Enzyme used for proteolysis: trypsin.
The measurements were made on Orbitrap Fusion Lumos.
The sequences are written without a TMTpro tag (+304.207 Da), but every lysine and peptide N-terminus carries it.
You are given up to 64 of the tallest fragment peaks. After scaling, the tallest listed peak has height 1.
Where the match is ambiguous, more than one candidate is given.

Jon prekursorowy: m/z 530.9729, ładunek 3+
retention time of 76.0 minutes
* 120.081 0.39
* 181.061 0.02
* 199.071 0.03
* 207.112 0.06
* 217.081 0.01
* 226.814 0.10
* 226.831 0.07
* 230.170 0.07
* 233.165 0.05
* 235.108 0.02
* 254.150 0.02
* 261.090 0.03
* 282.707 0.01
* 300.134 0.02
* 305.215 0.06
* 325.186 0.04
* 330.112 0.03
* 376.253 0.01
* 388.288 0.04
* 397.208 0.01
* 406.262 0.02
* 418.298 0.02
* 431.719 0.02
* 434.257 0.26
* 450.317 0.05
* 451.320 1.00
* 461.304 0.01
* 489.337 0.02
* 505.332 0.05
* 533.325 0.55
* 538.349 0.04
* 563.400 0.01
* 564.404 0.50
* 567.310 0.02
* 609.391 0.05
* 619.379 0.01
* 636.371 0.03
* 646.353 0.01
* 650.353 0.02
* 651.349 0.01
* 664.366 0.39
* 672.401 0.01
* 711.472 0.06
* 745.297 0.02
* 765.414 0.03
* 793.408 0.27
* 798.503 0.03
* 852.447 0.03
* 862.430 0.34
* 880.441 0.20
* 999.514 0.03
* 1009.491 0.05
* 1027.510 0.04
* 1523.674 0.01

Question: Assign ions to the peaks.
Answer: imm. F (120.081); int ES-18 (199.071); int SF-28 (207.112); int ES (217.081); int SF (235.108); int ME (261.090); y2^2 (282.707); tag ion (305.215); a1 (406.262); b1 (434.257); y1 (451.320); a2 (505.332); b2 (533.325); y2 (564.404); a3 (636.371); b3-18 (646.353); b3 (664.366); y3 (711.472); a4 (765.414); b4 (793.408); y4 (798.503); a5 (852.447); b5-18 (862.430); b5 (880.441); a6 (999.514); b6-18 (1009.491); b6 (1027.510)

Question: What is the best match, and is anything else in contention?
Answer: EVMESFIK (almost certain)

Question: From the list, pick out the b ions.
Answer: b1, b2, b3, b4, b5 and b6.